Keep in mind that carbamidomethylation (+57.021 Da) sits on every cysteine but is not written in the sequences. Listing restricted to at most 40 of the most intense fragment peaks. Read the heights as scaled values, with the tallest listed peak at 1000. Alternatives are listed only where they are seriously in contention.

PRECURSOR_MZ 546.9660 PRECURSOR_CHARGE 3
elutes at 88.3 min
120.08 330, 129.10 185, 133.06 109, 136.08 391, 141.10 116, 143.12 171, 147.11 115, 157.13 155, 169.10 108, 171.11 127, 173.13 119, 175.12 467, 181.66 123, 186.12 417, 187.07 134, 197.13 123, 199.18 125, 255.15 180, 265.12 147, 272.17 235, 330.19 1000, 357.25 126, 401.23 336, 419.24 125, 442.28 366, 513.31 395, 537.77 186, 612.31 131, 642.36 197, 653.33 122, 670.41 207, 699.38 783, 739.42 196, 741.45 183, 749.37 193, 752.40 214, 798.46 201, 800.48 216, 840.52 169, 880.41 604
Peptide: VPAGTTAATAVGEAGLPR (probable)
PTMs: none
Elemental formula: C70H119N21O24
Calculated mass: 1637.8737 Da
Mass error: +1.5 ppm
Share of listed intensity explained: 32%
Bonds covered: 8 of 17
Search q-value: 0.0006
Protein: Threonine--tRNA ligase (thrS, P9WFT5)
Identified fragments:
175.12,y1
197.13,b2
255.15,y2-NH3
272.17,y2
442.28,y4
513.31,y5
642.36,y6
699.38,y7
752.40,b9-H2O
798.46,y8

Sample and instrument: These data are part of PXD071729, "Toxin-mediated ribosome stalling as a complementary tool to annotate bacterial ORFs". Sample origin: Mycobacterium tuberculosis H37Rv. The digestion used trypsin. For these measurements the instrument was Orbitrap Eclipse.